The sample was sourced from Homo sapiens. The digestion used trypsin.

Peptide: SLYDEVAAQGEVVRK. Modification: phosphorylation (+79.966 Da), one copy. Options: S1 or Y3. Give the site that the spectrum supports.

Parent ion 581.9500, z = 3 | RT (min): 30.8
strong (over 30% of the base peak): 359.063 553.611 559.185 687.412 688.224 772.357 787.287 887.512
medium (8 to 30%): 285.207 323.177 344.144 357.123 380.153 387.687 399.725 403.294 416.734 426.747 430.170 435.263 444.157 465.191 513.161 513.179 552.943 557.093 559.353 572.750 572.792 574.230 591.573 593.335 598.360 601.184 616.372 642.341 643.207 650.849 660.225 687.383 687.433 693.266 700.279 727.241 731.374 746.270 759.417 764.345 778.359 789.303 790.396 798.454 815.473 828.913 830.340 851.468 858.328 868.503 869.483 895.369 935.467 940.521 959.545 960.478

The site of modification is Y3; the peptide is SLY[Phospho]DEVAAQGEVVRK. Compatible with y13^2 at 772.357 and y14^2 at 828.913: Y3. Not compatible: S1.

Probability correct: 0.99
Annotation:
m/z 687.41: y6
m/z 815.47: y7
m/z 593.34: y11^2
m/z 650.85: y12^2
m/z 772.36: y13^2
m/z 828.91: y14^2
m/z 552.94: y14^3
m/z 444.16: b3
m/z 559.19: b4
m/z 688.22: b5
m/z 787.29: b6
m/z 858.33: b7
m/z 798.45: y7-NH3
m/z 399.73: y7-NH3^2
m/z 868.50: y8-H2O
m/z 869.48: y8-NH3
m/z 940.52: y9-NH3
m/z 642.34: y12-NH3^2
m/z 660.23: a5
m/z 830.34: a7
m/z 344.14: int. DEV